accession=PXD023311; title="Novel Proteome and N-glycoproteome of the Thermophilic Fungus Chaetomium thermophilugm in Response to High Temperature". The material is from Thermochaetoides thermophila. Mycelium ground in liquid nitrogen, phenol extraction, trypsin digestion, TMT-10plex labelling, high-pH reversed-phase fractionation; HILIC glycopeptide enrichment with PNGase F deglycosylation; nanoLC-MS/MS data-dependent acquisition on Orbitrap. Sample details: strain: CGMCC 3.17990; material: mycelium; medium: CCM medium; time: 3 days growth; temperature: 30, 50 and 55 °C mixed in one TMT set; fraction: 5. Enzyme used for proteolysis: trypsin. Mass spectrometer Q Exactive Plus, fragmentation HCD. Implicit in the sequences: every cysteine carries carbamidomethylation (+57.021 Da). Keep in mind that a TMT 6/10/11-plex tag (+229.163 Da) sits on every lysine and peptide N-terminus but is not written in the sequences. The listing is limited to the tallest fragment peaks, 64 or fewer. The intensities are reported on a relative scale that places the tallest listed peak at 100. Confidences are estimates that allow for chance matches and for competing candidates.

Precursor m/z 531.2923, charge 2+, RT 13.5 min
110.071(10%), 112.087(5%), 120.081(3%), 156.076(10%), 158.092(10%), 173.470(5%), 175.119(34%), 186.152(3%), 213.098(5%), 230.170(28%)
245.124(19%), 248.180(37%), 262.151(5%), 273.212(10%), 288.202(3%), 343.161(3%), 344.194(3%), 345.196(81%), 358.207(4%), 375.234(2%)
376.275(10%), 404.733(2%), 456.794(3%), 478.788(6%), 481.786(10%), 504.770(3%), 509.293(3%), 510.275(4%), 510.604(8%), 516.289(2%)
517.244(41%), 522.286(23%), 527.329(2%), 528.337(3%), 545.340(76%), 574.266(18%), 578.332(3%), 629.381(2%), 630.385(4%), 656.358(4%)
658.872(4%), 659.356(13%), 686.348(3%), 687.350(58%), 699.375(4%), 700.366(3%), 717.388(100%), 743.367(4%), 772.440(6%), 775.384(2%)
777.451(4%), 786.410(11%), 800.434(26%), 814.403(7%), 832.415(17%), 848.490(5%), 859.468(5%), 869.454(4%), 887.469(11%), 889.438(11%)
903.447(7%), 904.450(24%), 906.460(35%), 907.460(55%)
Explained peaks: [(175.12, "y1 +R"), (262.15, "y2 +S"), (375.23, "y3 +I"), (545.34, "y5 +GL"), (717.39, "y7 +GD"), (345.20, "b1 +N[+0.9840]"), (517.24, "b3 +GD"), (574.27, "b4 +G"), (687.35, "b5 +L"), (800.43, "b6 +I"), (887.47, "b7 +S"), (158.09, "y1-NH3"), (245.12, "y2-NH3"), (358.21, "y3-NH3"), (527.33, "y5-H2O"), (699.38, "y7-H2O"), (700.37, "y7-NH3"), (869.45, "b7-H2O"), (659.36, "a5"), (772.44, "a6"), (859.47, "a7"), (522.29, "precursor-H2O++"), (343.16, "GDGL internal"), (112.09, "imm R-NH3"), (230.17, "tag ion")]
Shortlist:
#1 N[+0.9840]GDGLISR | near certain
Error: -1.4 ppm
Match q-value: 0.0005
Residues whose order the peaks leave open: G2-D3